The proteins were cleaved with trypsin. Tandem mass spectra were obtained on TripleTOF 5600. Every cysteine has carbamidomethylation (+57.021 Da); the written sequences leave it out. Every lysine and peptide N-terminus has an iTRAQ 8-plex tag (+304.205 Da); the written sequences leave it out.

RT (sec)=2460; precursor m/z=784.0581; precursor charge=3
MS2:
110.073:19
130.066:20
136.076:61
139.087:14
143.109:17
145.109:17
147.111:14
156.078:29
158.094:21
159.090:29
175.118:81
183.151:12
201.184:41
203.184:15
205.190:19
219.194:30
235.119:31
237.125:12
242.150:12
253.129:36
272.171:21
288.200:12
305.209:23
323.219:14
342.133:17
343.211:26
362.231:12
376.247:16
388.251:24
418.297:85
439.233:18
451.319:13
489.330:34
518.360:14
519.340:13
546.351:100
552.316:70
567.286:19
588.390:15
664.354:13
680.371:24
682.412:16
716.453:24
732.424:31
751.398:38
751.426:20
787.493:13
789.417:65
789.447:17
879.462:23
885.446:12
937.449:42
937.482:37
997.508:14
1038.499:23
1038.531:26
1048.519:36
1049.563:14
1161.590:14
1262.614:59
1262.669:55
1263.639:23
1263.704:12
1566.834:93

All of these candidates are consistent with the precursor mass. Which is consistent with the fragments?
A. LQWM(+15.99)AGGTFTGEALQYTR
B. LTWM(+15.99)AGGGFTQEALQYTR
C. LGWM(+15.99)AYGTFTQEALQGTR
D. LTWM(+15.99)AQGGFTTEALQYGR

Which one? A, LQWM(+15.99)AGGTFTGEALQYTR.

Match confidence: 0.99
Peak identities: 136.076 (Y immonium), 158.094 (y1-NH3), 159.090 (W immonium), 175.118 (y1), 305.209 (whole tag), 418.297 (b1), 439.233 (y3), 518.360 (a2), 546.351 (b2), 567.286 (y4), 680.371 (y5), 732.424 (b3), 751.398 (y6), 879.462 (b4), 937.482 (y8), 1038.531 (y9)